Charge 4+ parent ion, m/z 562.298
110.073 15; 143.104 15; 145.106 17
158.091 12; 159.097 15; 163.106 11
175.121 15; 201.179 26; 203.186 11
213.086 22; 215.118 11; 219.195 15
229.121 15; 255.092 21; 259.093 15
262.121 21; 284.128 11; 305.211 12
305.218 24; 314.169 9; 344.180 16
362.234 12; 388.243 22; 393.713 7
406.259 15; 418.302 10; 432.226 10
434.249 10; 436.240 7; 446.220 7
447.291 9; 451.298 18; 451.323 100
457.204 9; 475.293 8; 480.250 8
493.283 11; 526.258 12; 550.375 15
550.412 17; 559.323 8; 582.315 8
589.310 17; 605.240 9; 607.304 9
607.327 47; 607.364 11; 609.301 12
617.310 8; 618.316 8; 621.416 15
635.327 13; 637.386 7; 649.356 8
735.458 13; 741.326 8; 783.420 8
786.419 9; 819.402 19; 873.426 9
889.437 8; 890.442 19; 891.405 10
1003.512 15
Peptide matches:
#1 [iTRAQ8plex]-TSNPDALETMFNAVK[iTRAQ8plex] [very high, 99%]
Formula: C84[13C]14H160N24[15N]2O31S | Monoisotopic mass: 2245.1874 Da | Matched intensity: 25% | Backbone bonds with an ion: 9 of 14 | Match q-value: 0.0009 | Precursor neutral mass: 2245.163 Da
Marked peaks:
b(3): 607.327
b(6): 890.442
b(5): 819.402
b(3)-H2O: 589.310
int LET: 344.180
y(3): 621.416
y(2): 550.375
b(1): 406.259
b(7): 1003.512
y(4): 735.458
whole tag: 305.211
b(2): 493.283
int ALE: 314.169
b(6)-NH3: 873.426

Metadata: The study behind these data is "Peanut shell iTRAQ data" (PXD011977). This one is from Arachis hypogaea. Conditions of this sample: run type: fraction series; material: shell; extract: high-pH reversed-phase peptide fraction; itraq channels: mixed treatment conditions. Proteins were proteolysed with trypsin. Data were collected on TripleTOF 5600.